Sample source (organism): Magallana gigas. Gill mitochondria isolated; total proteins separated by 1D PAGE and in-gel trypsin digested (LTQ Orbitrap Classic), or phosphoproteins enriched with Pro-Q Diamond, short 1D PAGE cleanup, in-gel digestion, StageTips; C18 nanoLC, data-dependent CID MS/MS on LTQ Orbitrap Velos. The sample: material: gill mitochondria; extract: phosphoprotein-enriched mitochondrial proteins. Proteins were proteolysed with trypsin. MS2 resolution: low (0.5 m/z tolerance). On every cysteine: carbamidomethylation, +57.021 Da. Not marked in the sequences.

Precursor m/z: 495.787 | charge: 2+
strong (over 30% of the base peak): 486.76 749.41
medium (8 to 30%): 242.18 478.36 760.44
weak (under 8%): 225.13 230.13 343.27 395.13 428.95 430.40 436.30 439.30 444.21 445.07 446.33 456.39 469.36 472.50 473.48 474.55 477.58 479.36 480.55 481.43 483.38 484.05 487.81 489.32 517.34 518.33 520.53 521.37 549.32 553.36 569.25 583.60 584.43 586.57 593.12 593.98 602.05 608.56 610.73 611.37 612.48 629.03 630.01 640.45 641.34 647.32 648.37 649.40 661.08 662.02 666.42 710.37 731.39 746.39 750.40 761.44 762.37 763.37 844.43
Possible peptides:
1. IKTQMLEK, 70%
2. LQTMASLVK, 15%
3. something unlisted, 15%
More than one peptide fits the precursor and some of the fragments.
Ions assigned (best match):
  225.13 b2-NH3
  242.18 b2
  343.27 b3
  439.30 y7²⁺
  486.76 prec-H2O²⁺
  648.37 y5
  649.40 y5 13C
  749.41 y6
  750.40 y6 13C